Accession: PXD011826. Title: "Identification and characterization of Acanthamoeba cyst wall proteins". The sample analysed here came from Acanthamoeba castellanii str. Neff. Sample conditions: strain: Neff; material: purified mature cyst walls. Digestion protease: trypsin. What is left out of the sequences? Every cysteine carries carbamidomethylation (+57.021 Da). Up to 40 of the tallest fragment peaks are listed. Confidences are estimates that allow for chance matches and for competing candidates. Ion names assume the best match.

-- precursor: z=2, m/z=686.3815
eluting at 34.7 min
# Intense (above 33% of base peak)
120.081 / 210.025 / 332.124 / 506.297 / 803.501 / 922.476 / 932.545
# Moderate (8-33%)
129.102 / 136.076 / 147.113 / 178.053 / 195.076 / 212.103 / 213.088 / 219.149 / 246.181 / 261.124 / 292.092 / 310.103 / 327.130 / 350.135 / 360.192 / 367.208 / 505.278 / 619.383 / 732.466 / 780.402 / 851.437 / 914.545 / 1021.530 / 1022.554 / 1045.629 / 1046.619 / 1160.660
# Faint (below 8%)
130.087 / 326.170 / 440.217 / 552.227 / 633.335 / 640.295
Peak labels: 147.113 is y1 | 246.181 is y2 | 506.297 is y4 | 619.383 is y5 | 732.466 is y6 | 803.501 is y7 | 932.545 is y8 | 1045.629 is y9 | 1160.660 is y10 | 212.103 is b2 | 327.130 is b3 | 440.217 is b4 | 640.295 is b6 | 129.102 is y1-H2O | 130.087 is y1-NH3 | 195.076 is b2-NH3 | 310.103 is b3-NH3 | 552.227 is b5-NH3 | 213.088 is PD internal | 261.124 is PY internal | 326.170 is PDL internal | 360.192 is PYV internal | 136.076 is immonium Y
Proposed sequence: NPDLEALLPYVK
Confidence in the match: very high
Also possible: none
PTMs: none; Molecular formula: C64H102N14O19; Precursor error: +2.8 ppm; Backbone bonds with an ion: 9 of 11; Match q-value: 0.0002; Protein's organism: Acanthamoeba castellanii; Observed mass: 1370.748 Da; Residues whose order the peaks leave open: N1-P2, P9-Y10